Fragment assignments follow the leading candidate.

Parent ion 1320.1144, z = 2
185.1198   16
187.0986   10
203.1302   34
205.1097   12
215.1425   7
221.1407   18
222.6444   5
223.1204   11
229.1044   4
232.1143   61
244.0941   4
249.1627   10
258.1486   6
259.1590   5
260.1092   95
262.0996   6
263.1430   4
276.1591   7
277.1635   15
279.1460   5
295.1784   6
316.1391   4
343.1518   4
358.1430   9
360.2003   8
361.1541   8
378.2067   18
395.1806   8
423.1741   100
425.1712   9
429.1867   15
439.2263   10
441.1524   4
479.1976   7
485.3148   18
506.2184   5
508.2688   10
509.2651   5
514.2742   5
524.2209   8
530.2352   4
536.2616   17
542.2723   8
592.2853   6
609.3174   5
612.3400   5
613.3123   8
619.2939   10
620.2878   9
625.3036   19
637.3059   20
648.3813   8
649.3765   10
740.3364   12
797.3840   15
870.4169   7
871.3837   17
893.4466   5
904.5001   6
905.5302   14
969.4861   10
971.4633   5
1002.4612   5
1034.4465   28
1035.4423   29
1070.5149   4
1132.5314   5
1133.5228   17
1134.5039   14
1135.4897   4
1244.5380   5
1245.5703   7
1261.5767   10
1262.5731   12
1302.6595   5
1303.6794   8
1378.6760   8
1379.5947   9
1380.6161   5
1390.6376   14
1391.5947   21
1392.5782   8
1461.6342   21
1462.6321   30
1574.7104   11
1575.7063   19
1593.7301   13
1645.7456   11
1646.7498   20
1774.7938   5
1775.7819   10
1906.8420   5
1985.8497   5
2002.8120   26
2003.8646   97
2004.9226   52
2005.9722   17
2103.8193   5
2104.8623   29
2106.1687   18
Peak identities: 232.1143 = a2+, 258.1486 = y2-H2O+, 260.1092 = b2+, 276.1591 = y2+, 378.2067 = int YIT, 395.1806 = a3+, 423.1741 = b3+, 429.1867 = int PMEA, 439.2263 = y3+, 479.1976 = int WYE, 536.2616 = b4+, 542.2723 = int PMEAL, 609.3174 = a5+, 613.3123 = int PMEALA, 619.2939 = b5-H2O+, 625.3036 = y4+, 637.3059 = b5+, 740.3364 = y5+, 871.3837 = y6+, 1034.4465 = y7+, 1035.4423 = y7+ isotope, 1133.5228 = y8+, 1244.5380 = y9-NH3+, 1261.5767 = y9+, 1262.5731 = y9+ isotope, 1378.6760 = b12+, 1390.6376 = y10+, 1461.6342 = y11+, 1462.6321 = y11+ isotope, 1574.7104 = y12+, 1575.7063 = y12+ isotope, 1645.7456 = y13+, 1646.7498 = y13+ isotope, 1774.7938 = y14+, 1985.8497 = y16-NH3+
Assignment: C[Carbamidomethyl]VYITPMEALAEQVYMDWYEK 0.99
PTMs: carbamidomethylation on C1 | Theoretical neutral mass: 2638.1794 Da | Error: +13.2 ppm | Intensity explained: 48% | Cleavages seen: 17 of 20 | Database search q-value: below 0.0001 | Source protein: U5 small nuclear ribonucleoprotein 200 kDa helicase (SNRNP200, O75643) | Taxon: Homo sapiens | Observed mass: 2638.214 Da | Order not fixed by the main ion series: C1-V2, P6-M7, E20-K21

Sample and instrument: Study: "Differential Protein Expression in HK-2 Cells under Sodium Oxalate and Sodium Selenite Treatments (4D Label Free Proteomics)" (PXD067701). The sample was sourced from Homo sapiens. Sample details: strain: HK-2; material: cells. Proteins were cut into peptides with trypsin. The spectra come from Q Exactive, and fragmentation was by HCD.